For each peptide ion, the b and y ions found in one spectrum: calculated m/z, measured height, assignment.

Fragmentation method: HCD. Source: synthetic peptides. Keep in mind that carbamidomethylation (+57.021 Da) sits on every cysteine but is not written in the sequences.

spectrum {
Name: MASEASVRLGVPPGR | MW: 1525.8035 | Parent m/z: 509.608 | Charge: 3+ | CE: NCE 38
Peak	MZ	rel_int [%]	assignment
1	165.1002	3	y3++
2	175.1190	23	y1
3	203.0849	16	b2
4	213.6266	3	y4++
5	232.1404	1	y2
6	290.1169	3	b3
7	329.1932	8	y3
8	416.7027	1	b8++
9	426.2459	35	y4
10	475.7983	4	y9++
11	519.3143	16	y10++
12	525.3143	4	y5
13	551.2897	4	b11++
14	554.8329	50	y11++
15	582.3358	13	y6
16	619.3542	19	y12++
17	662.8702	100	y13++
18	695.4199	13	y7
19	698.3888	71	y14++
}

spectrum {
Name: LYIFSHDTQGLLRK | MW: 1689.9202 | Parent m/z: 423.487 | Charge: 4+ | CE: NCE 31
Peak	MZ	rel_int [%]	assignment
1	147.1128	8	y1
2	208.6526	1	y3++
3	265.1947	2	y4++
4	277.1547	21	b2
5	293.7054	3	y5++
6	303.2139	5	y2
7	356.5367	3	y9+++
8	385.5474	4	y10+++
9	408.2585	3	y7++
10	416.2980	18	y3
11	434.5702	12	y11+++
12	465.7720	4	y8++
13	472.2649	6	y12+++
14	526.6193	3	y13+++
15	529.3820	6	y4
16	534.3015	45	y9++
17	577.8174	61	y10++
18	586.4035	29	y5
19	624.3392	2	b5
20	651.3517	100	y11++
21	707.8937	13	y12++
22	714.4621	8	y6
23	815.5098	13	y7
24	930.5367	18	y8
25	1067.5956	2	y9
}

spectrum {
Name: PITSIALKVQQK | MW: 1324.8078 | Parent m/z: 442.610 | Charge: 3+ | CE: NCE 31
Peak	MZ	rel_int [%]	assignment
1	147.1128	16	y1
2	211.1441	24	b2
3	275.1714	7	y2
4	312.1918	8	b3
5	315.7003	7	y5++
6	372.2423	5	y6++
7	399.2238	11	b4
8	403.2299	8	y3
9	407.7609	10	y7++
10	464.3029	19	y8++
11	502.2984	28	y4
12	507.8189	17	y9++
13	512.3079	6	b5
14	558.3428	100	y10++
15	583.3450	8	b6
16	614.8848	28	y11++
17	630.3933	27	y5
18	696.4291	2	b7
19	743.4774	19	y6
20	814.5145	24	y7
21	927.5986	6	y8
22	1014.6306	8	y9
}